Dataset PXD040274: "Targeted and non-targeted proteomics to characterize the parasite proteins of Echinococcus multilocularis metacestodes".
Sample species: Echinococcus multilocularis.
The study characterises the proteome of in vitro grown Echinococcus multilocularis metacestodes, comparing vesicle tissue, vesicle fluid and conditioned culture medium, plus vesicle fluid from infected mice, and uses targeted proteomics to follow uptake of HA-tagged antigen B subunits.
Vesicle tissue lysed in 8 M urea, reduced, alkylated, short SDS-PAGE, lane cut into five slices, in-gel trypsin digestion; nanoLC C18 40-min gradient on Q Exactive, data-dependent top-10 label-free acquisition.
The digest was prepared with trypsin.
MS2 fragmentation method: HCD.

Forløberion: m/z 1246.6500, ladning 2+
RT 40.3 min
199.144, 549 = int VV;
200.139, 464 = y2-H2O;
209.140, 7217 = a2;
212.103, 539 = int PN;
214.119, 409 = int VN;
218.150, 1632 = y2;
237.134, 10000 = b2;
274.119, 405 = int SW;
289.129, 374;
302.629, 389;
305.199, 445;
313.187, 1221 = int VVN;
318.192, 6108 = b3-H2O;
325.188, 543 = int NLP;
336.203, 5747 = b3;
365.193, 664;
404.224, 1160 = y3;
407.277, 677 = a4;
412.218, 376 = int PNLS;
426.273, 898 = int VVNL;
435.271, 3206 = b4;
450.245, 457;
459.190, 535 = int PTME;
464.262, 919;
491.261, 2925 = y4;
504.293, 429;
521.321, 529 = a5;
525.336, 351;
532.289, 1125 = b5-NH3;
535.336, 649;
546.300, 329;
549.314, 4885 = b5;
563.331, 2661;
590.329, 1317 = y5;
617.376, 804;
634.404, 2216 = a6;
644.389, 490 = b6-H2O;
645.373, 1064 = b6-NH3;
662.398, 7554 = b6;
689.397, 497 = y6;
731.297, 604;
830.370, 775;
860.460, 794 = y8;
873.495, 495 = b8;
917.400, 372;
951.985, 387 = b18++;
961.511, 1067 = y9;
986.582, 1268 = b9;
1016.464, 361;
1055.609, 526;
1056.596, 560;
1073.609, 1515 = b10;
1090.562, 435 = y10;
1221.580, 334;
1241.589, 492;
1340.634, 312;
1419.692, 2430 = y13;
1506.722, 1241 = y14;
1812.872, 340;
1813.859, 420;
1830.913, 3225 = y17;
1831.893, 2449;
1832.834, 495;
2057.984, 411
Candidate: HVVVNLPNLSPTMETGNVVSWAK
P(correct): 0.99
PTMs: none
Monoisotopic mass: 2491.2893 Da
Precursor mass error: -1.6 ppm
Matched intensity: 82%
Bond coverage: 16 of 22
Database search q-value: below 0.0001
Protein's organism: Echinococcus multilocularis
Precursor neutral mass: 2491.285 Da
Residues the ladder does not order: H1-V2, P7-N8, P11-M13, G16-N17, A22-K23